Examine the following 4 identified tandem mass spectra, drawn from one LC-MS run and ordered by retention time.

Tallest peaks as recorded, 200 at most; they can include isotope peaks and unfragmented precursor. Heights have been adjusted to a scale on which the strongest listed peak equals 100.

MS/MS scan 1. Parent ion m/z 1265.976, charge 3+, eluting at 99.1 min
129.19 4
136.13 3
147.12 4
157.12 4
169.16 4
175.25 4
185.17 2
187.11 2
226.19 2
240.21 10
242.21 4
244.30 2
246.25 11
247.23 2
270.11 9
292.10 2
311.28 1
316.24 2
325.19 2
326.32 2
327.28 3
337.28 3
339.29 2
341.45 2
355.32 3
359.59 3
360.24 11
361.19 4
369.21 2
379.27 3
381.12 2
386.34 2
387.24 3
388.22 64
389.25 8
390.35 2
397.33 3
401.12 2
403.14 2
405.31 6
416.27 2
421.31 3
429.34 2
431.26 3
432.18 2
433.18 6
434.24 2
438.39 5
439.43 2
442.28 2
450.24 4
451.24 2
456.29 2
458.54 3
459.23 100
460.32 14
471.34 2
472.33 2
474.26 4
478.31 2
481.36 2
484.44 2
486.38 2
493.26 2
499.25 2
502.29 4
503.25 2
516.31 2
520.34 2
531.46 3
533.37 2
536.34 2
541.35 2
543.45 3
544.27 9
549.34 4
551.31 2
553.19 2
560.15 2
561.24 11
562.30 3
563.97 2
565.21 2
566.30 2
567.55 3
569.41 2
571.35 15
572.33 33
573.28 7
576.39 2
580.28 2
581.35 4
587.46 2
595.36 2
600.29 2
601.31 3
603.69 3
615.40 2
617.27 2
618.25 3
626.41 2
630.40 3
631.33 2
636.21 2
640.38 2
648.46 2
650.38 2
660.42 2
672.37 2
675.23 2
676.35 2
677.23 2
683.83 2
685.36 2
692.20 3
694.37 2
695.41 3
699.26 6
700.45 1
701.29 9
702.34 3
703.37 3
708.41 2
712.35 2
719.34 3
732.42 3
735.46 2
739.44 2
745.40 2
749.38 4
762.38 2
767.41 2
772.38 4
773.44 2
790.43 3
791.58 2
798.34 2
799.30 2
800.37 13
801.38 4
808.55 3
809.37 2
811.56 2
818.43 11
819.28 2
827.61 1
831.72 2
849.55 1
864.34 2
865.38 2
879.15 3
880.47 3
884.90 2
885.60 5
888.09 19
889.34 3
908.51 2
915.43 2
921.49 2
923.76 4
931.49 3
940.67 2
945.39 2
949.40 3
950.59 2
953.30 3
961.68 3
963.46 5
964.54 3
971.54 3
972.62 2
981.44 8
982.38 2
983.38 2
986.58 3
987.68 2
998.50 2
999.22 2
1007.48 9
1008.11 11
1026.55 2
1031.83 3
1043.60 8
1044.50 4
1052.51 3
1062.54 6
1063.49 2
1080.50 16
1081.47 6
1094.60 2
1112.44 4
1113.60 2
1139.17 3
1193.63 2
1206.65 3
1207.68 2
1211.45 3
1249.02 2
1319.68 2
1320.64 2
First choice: [Gln->pyro-Glu]-QYIAIMPGDYQGTVYVPAAPGSLTLYGTGEKPIDVK (high)
Molecular formula: C175H267N39O53S
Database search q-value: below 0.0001
Observed mass: 3794.906 Da
Annotation: 136.13: imm Y, 147.12: y1, 246.25: y2, 360.24: a3, 388.22: b3, 389.25: b3 13C, 459.23: b4, 460.32: b4 13C, 474.26: y4, 544.27: a5, 571.35: y5, 572.33: b5, 573.28: b5 13C, 703.37: b6, 800.37: b7, 801.38: b7 13C, 885.60: y8, 888.09: y17^2+ or y26^3+, 986.58: y9, 987.68: y9 13C, 1007.48: y20^2+, 1043.60: y10, 1044.50: y10 13C, 1206.65: y11, 1207.68: y11 13C, 1319.68: y12

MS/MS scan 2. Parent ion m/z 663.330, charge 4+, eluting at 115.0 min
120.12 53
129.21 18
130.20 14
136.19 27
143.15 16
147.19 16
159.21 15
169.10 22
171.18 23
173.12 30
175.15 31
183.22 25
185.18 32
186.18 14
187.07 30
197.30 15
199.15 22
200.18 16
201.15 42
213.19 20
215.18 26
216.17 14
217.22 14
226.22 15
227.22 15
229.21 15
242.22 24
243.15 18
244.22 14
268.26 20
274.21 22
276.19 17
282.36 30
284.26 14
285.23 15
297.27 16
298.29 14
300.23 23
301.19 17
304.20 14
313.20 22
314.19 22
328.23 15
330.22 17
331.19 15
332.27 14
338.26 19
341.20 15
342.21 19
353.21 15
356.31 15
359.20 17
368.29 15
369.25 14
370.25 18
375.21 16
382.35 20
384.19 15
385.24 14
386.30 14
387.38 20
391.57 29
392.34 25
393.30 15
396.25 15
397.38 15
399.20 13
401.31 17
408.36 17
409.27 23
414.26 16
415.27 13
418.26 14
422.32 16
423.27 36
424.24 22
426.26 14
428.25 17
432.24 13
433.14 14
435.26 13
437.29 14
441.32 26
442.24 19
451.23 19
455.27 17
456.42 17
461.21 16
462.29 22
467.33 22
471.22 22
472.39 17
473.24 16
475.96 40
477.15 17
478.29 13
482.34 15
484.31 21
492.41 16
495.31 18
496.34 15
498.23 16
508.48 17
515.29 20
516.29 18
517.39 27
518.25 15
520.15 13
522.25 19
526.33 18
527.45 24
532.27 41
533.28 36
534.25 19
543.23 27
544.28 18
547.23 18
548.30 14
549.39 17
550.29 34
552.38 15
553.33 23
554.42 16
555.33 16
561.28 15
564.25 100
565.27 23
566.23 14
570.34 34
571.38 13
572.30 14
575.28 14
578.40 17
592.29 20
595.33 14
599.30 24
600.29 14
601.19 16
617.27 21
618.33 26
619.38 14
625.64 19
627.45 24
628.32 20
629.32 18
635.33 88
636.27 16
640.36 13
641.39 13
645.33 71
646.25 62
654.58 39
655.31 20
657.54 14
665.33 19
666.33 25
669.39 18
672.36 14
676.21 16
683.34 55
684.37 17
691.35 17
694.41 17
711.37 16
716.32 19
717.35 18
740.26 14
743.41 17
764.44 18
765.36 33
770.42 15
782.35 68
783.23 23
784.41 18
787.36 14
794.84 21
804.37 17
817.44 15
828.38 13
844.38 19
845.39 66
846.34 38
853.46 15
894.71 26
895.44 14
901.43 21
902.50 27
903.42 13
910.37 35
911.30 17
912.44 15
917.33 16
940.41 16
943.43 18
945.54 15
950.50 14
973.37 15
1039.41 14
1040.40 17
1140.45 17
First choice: QLQAEIVVSLVDSQTEGAM[Oxidation]APYER (high)
Molecular formula: C113H184N30O41S
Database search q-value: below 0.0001
Organism: Salmonella phage
Observed mass: 2649.291 Da
Annotation: 175.15: y1, 242.22: b2, 304.20: y2, 370.25: b3, 423.27: b4-H2O, 564.25: y4, 565.27: y4 13C, 570.34: b5, 571.38: b5 13C, 635.33: y5, 636.27: y5 13C, 683.34: b6, 684.37: b6 13C, 765.36: b7-NH3 or y6-NH3, 782.35: y6, 783.23: y6 13C, 853.46: y7 or a8, 910.37: y8, 911.30: y8 13C, 1039.41: y9, 1140.45: y10

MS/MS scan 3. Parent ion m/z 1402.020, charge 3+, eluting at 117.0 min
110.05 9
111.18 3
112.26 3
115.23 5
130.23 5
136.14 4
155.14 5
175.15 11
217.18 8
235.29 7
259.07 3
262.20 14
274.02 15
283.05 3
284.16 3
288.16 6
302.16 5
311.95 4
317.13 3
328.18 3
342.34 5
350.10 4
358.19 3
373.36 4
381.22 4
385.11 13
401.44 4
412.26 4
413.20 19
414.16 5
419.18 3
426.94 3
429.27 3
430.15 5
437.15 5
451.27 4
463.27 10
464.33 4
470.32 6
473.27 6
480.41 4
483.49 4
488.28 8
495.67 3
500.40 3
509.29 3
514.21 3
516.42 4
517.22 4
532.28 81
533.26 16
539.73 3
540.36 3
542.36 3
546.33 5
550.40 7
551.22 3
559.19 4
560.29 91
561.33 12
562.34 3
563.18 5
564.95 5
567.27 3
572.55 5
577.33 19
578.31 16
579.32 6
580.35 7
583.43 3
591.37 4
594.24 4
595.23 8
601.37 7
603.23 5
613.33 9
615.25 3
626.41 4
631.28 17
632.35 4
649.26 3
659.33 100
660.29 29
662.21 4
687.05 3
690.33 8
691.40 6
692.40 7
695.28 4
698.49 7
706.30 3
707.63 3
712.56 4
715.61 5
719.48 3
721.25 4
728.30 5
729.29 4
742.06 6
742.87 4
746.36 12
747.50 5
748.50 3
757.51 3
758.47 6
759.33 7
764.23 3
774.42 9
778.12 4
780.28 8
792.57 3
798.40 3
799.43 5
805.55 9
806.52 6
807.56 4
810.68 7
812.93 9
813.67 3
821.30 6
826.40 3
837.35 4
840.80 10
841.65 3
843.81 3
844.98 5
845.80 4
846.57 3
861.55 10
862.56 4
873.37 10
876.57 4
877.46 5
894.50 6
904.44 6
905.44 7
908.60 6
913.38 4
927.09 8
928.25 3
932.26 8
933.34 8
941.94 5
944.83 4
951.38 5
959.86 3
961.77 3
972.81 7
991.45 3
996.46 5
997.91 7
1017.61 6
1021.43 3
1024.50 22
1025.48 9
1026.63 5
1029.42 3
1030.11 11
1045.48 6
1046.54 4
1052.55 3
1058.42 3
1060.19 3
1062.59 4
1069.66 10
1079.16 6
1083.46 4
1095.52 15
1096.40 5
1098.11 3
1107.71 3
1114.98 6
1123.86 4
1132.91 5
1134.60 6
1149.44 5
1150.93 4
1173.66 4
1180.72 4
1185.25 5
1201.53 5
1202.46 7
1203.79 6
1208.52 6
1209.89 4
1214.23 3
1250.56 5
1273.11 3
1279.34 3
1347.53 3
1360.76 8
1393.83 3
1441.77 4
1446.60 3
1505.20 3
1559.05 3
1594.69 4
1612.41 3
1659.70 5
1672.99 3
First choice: [Gln->pyro-Glu]-QFGPFVSDYAILYGYSQQVNQAM[Oxidation]DSGLRPVVDSVNAIR (high)
Molecular formula: C188H283N49O59S
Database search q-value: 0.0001
Observed mass: 4203.038 Da
Annotation: 136.14: imm Y, 175.15: y1, 259.07: b2, 413.20: b4, 414.16: b4 13C, 473.27: y4, 532.28: a5, 560.29: b5, 561.33: b5 13C, 613.33: y11^2+, 631.28: a6, 659.33: b6 or y6, 746.36: b7, 747.50: b7 13C, 774.42: y7, 805.55: y22^3+, 861.55: b8, 862.56: b8 13C, 873.37: y8 or y16^2+, 1024.50: b9, 1025.48: b9 13C, 1069.66: y10, 1095.52: b10, 1096.40: b10 13C, 1208.52: b11

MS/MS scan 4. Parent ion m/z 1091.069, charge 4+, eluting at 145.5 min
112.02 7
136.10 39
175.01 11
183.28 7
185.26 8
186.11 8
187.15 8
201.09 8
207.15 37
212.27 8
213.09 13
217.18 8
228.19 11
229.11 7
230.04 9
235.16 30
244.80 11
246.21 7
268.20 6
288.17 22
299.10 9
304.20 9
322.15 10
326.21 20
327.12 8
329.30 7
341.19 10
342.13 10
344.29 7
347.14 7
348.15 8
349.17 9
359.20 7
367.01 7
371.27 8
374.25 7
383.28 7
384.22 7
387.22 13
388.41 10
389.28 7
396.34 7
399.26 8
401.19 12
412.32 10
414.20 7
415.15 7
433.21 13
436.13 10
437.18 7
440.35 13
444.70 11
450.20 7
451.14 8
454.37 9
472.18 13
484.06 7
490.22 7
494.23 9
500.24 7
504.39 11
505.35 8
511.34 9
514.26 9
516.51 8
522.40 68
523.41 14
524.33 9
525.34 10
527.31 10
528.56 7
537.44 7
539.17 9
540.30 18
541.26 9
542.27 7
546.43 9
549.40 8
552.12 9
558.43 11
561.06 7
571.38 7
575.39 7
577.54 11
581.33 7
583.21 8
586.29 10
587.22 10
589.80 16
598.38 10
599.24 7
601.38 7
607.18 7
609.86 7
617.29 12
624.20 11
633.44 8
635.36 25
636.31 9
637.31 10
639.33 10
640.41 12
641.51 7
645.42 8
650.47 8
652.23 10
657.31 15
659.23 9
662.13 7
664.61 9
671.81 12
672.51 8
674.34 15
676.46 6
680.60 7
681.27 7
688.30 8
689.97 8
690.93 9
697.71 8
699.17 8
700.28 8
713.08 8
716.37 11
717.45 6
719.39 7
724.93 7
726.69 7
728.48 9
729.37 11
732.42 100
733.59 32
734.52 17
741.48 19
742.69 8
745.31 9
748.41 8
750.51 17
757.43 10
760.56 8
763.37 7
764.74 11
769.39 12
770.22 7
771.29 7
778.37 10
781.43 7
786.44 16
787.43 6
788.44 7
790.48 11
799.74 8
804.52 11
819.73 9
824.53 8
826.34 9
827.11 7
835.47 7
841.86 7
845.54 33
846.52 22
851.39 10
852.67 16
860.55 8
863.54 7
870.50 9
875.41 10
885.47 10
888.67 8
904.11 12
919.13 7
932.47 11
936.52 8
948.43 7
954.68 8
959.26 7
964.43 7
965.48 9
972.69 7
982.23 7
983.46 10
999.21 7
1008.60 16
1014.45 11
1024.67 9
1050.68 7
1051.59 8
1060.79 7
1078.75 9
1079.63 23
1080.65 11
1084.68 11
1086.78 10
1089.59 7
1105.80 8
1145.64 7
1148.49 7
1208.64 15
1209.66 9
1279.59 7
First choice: AYSEALIAQHVTGTGVINPDLYNALVDNNVEAYLPLPHLR (high)
Molecular formula: C197H306N52O60
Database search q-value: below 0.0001
Organism: Salmonella phage
Observed mass: 4360.247 Da
Annotation: 136.10: imm Y, 207.15: a2, 235.16: b2, 288.17: y2, 322.15: b3, 433.21: b4-H2O, 451.14: b4, 522.40: y4, 523.41: y4 13C, 617.29: b6-H2O, 635.36: y5, 636.31: y5 13C, 732.42: y6, 733.59: y6 13C, 748.41: b7, 750.51: b15^2+, 845.54: y7, 846.52: y7 13C, 1008.60: y8, 1079.63: y9, 1080.65: y9 13C, 1208.64: y10, 1209.66: y10 13C

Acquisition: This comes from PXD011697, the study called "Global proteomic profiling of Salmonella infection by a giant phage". Species sampled: Salmonella phage SPN3US. Experimental condition: material: cells; medium: M9CA medium with glucose. Digestion protease: trypsin. Instrument | Orbitrap Fusion Lumos. MS2 resolution: low (0.5 m/z tolerance).